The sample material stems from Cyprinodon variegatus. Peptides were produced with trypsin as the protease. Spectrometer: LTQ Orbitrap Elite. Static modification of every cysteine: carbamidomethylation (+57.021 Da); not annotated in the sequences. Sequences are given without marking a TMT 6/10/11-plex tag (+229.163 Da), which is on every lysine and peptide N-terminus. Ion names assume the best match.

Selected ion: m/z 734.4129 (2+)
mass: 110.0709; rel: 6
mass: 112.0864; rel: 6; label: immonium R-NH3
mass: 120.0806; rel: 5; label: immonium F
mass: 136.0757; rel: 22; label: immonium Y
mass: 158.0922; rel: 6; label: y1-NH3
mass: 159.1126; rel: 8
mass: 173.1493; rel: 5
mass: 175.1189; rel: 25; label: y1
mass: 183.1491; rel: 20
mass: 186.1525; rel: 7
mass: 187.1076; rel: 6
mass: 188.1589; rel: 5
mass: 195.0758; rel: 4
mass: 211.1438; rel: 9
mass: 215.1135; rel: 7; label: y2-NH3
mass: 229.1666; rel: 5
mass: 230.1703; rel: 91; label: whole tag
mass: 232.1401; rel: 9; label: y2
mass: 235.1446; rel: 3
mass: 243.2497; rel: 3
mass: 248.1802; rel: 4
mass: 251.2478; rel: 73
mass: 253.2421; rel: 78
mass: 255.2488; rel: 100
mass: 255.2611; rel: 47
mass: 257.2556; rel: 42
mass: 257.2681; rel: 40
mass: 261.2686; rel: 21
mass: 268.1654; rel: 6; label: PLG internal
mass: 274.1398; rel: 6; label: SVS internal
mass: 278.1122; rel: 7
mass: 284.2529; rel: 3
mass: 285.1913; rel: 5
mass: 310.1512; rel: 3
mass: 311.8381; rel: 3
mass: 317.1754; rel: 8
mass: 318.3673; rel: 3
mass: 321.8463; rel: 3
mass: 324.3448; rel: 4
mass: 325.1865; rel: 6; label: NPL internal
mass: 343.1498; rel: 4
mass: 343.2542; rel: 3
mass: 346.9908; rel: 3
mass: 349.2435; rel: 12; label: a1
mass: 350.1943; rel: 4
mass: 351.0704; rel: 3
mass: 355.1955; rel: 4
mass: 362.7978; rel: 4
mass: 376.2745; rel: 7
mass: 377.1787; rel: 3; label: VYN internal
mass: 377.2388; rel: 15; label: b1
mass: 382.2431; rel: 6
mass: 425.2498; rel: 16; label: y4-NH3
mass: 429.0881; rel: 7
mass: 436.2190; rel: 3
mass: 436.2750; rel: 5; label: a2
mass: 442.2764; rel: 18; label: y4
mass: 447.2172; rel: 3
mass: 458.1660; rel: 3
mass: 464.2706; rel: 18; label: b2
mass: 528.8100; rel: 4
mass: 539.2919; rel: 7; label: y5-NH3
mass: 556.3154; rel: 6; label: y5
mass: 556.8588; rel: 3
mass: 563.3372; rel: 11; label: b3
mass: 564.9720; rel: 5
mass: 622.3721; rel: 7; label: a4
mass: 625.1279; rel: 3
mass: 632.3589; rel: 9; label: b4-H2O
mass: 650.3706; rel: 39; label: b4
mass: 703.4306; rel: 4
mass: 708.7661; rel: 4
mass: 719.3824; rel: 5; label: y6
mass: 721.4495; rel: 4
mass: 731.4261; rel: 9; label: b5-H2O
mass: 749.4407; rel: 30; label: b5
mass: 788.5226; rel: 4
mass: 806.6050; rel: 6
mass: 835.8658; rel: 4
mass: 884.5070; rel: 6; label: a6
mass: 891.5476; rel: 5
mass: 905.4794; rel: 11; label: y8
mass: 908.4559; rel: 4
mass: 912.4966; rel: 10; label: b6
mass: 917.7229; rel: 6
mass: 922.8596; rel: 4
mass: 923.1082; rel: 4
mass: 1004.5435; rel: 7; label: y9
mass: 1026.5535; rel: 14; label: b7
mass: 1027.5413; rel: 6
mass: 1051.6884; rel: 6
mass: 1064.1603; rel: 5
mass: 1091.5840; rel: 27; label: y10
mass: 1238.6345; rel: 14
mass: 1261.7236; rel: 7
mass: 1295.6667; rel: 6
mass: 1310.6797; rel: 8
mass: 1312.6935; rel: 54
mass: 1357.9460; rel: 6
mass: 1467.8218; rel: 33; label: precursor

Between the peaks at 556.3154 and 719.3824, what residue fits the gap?
The gap equals 163.0670 and corresponds to tyrosine (Y), which has a residue mass of 163.0633.

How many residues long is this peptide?
The peptide has 11 residues.

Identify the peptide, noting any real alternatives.
1. FSVSVYNPLGR - 99%

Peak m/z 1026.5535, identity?
The peak at m/z 1026.5535 is b7: the first 7 residues (FSVSVYN), charge 1+.

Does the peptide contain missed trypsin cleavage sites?
No missed cleavages.

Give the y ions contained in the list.
y1, y2, y4, y5, y6, y8, y9 and y10.